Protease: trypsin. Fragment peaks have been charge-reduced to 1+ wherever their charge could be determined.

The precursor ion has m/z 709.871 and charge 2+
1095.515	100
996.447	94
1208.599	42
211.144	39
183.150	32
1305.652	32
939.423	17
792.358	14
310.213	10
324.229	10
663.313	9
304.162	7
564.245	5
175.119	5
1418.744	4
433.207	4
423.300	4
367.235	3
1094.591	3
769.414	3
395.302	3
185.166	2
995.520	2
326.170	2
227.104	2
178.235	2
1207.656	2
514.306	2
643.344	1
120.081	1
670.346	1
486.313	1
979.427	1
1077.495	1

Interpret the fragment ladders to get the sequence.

Precursor at m/z 709.871 and 2+, hence neutral mass 1417.727 Da.

Take water plus a proton (19.018) as the start and read the y series from the C-terminus:
y1 175.119: +156.101 = R
y2 304.162: +129.043 = E
y3 433.207: +129.045 = E
y4 564.245: +131.038 = M
y5 663.313: +99.068 = V
y6 792.358: +129.045 = E
y7 939.423: +147.065 = F
y8 996.447: +57.024 = G
y9 1095.515: +99.068 = V
y10 1208.599: +113.084 = L/I
y11 1305.652: +97.053 = P
Intact peptide (MH+) less the final y ion: 113.08 = L/I

b series, reading in from the N-terminus, initial value a proton (1.007):
b2 211.144: +210.137 = possibly L/I + P (order not shown)
b3 324.229: +113.085 = L/I
b4 423.300: +99.071 = V

matched_peptide = IPIVGFEVMEER; calculated_mass = 1417.728 Da. The ladders do not distinguish L from I.

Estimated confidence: 0.99
Labelled peaks: 120.081 [F immonium]; 175.119 [y1+]; 183.150 [a2+]; 211.144 [b2+]; 304.162 [y2+]; 310.213 [int. PIV]; 324.229 [b3+]; 367.235 [int. PIVG]; 395.302 [a4+]; 423.300 [b4+]; 433.207 [y3+]; 514.306 [int. PIVGF]; 564.245 [y4+]; 643.344 [int. PIVGFE]; 663.313 [y5+]; 792.358 [y6+]; 939.423 [y7+]; 979.427 [y8-NH3+]; 996.447 [y8+]; 1077.495 [y9-H2O+]; 1095.515 [y9+]; 1208.599 [y10+]; 1305.652 [y11+]; 1418.744 [precursor+]